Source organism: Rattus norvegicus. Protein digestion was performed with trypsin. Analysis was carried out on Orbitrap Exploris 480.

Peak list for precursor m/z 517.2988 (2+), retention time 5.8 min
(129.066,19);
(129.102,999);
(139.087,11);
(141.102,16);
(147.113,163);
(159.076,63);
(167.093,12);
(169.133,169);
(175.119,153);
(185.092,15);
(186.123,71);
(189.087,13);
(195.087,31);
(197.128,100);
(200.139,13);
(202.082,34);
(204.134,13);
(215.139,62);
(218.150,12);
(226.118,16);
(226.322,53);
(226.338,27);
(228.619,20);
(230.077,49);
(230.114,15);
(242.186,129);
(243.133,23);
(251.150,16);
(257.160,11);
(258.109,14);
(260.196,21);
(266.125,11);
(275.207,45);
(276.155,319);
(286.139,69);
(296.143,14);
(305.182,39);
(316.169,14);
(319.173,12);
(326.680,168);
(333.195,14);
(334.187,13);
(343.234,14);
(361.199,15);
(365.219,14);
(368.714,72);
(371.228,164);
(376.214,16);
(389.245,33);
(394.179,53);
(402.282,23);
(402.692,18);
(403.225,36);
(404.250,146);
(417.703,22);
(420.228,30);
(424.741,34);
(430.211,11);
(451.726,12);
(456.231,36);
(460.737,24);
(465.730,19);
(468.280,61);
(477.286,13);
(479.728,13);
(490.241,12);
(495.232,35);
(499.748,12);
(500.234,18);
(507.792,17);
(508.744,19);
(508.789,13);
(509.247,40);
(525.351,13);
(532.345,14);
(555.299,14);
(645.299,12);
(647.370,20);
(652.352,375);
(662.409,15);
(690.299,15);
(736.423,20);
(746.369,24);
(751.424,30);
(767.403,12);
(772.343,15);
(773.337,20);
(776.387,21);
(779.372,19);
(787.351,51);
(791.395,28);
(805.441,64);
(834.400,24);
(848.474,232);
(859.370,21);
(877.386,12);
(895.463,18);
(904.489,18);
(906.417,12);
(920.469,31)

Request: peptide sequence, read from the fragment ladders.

The precursor ion (m/z 517.2988, charge 2+) has a neutral mass of 1032.583 Da.

With water plus a proton (19.018) as the starting point, the y ladder from the C-terminus reads:
y1 175.119: +156.101 = R
y3 319.173: +144.054 = a gap that fits G + S (order open)
y4 456.231: +137.058 = H
y5 555.299: +99.068 = V
y6 652.352: +97.053 = P
y7 751.424: +99.072 = V
y8 848.474: +97.050 = P
Difference between MH+ and the last y ion: 185.12 = a gap that fits G + K (order open)

Result: [185.12]PVPVH[144.054]R, incomplete where a mass is shown.

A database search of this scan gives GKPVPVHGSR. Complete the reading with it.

GK accounts for the 185.12 gap (calc. 185.116).
GS accounts for the 144.054 gap (calc. 144.053).
Total: 1032.583 Da calculated, 1032.583 Da from the precursor.

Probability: 0.99
Explained peaks: y1 175.119 | b2 186.123 | y3 319.173 | y6++ 326.680 | internal PVH 334.187 | b4-NH3 365.219 | y7++ 376.214 | y8++ 424.741 | y4 456.231 | p-NH3++ 508.789 | y5 555.299 | y6 652.352 | y7 751.424 | y8 848.474